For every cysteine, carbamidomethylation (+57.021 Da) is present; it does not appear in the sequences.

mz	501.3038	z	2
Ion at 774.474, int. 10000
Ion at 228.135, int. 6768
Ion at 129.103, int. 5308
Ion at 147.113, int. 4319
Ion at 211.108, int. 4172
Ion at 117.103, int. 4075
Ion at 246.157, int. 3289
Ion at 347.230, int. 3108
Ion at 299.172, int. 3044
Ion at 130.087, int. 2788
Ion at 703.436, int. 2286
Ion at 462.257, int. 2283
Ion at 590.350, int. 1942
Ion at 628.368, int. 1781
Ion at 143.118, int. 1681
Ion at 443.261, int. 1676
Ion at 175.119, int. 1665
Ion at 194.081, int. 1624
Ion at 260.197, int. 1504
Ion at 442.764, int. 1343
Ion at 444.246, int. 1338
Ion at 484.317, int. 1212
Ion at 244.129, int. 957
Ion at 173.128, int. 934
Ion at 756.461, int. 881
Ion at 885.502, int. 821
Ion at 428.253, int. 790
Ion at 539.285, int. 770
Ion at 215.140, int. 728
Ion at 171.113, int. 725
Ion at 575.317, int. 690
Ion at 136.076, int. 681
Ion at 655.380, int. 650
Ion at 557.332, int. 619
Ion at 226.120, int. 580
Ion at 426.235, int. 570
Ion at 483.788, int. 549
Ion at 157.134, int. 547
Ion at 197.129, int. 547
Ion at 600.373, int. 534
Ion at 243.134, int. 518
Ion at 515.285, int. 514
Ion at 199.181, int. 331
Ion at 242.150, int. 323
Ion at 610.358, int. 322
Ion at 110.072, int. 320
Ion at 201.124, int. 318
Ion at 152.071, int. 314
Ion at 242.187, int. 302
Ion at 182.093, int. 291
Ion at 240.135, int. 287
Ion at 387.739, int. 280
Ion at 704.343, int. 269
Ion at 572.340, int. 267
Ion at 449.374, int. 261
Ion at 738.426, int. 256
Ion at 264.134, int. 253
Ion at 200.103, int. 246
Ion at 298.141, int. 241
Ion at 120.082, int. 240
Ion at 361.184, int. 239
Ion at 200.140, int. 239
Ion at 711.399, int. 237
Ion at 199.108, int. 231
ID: VQALKDSLK - secure, 99%
PTMs: none; Formula: C44H80N12O14; Monoisotopic mass: 1000.5917 Da; Mass error: +1.3 ppm; Explained intensity: 67%; Source protein: DNA polymerase epsilon subunit 2 (POLE2, P56282); Measured neutral mass: 1000.593 Da; Order not shown by the fragments: V1-Q2
Annotated peaks:
mz,ion
129.103,y1-H2O
130.087,y1-NH3
147.113,y1
173.128,internal-SL-CO
200.103,internal-QA
200.140,a2
201.124,internal-SL
211.108,b2-NH3
228.135,b2
242.187,y2-H2O
244.129,internal-KD
260.197,y2
299.172,b3
347.230,y3
387.739,y7++
428.253,b8++
442.764,y8-H2O++
443.261,y8-NH3++
444.246,y4-H2O
462.257,y4
572.340,y5-H2O
590.350,y5
655.380,b6
703.436,y6
756.461,y7-H2O
774.474,y7
885.502,y8-NH3

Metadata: Sample source (organism): Homo sapiens. Acquired with HCD fragmentation.